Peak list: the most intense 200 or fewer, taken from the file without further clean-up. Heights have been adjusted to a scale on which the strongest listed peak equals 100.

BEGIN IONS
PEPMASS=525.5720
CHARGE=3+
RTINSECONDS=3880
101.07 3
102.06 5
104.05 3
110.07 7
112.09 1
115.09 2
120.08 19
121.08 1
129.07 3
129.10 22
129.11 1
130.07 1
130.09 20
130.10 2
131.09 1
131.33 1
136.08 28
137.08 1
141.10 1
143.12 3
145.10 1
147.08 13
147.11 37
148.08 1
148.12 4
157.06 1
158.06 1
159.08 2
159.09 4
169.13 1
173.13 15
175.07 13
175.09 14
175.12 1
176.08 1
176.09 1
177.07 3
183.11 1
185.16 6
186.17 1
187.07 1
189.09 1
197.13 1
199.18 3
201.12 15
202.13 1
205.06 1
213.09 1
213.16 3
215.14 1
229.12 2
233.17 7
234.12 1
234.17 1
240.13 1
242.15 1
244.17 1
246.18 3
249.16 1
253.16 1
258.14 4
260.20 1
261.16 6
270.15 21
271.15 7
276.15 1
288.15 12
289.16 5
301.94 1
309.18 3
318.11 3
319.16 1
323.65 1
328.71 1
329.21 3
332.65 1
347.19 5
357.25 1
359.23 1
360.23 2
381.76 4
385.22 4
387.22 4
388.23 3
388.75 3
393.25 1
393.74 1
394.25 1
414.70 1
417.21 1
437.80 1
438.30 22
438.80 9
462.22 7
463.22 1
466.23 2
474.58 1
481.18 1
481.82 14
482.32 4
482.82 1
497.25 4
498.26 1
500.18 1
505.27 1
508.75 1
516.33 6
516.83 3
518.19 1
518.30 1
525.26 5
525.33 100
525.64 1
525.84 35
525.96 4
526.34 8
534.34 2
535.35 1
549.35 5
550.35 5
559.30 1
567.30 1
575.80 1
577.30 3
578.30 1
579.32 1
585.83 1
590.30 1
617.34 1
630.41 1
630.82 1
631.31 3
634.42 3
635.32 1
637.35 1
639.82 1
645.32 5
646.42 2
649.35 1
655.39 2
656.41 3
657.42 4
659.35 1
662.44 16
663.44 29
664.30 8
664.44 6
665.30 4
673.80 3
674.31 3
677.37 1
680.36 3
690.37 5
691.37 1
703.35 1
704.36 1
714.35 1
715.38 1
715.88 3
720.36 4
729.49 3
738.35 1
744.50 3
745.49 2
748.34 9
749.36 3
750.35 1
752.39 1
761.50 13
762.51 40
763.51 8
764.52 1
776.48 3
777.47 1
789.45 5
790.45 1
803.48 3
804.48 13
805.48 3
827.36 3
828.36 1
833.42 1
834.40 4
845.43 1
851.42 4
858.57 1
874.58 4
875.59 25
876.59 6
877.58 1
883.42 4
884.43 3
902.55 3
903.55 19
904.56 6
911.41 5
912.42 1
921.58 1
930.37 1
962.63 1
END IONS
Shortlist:
* DIRPYCYW[Oxidation]DAEK (prob. 90%)
Modifications: oxidation on W8
Theoretical neutral mass: 1573.6871 Da
Error: +4.5 ppm
Matched intensity: 21%
Bond coverage: 9 of 11
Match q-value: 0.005
Marked peaks: 147.11 y1 | 276.15 y2 | 347.19 y3 | 462.22 y4 | 664.30 y5 | 332.65 y5^2 | 827.36 y6 | 930.37 y7 | 673.80 y10^2 | 229.12 b2 | 385.22 b3 | 748.34 b6 | 911.41 b7 | 129.10 y1-18 | 130.09 y1-17 | 258.14 y2-18 | 323.65 y5-18^2 | 201.12 a2 | 883.42 a7 | 481.18 internal-YW[Oxidation]D | 102.06 immonium E | 112.09 immonium R-17 | 129.11 immonium R | 136.08 immonium Y | 159.09 immonium W | 131.09 y1-17 isotope | 137.08 immonium Y isotope | 148.12 y1 isotope | 202.13 a2 isotope | 463.22 y4 isotope | 665.30 y5 isotope | 828.36 y6 isotope | 912.42 b7 isotope

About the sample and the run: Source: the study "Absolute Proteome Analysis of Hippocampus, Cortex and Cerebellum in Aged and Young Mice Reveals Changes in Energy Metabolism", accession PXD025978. The sample derives from Mus musculus. Sample conditions: strain: C57BL/10J; extract: SDS lysate, MED FASP LysC and trypsin digest. Digestion was done with trypsin. Run on Q Exactive HF, fragmented with HCD.